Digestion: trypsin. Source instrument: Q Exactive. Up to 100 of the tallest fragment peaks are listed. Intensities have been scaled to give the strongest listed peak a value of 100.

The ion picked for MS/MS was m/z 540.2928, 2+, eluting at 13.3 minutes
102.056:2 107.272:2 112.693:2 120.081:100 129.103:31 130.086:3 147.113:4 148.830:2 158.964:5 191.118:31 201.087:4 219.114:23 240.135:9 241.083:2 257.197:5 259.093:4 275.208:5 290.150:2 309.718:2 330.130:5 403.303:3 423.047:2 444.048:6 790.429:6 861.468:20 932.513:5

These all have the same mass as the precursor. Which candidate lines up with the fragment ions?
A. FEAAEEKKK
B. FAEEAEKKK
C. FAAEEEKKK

C, peptide FAAEEEKKK.

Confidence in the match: 99%
Assignments: 102.06 -> E immonium, 120.08 -> F immonium, 129.10 -> y1-18, 130.09 -> y1-17, 147.11 -> y1, 191.12 -> a2, 201.09 -> internal AE, 219.11 -> b2, 241.08 -> internal EE-18, 257.20 -> y2-18, 259.09 -> internal EE, 275.21 -> y2, 290.15 -> b3, 330.13 -> internal AEE, 403.30 -> y3, 790.43 -> y6, 861.47 -> y7, 932.51 -> y8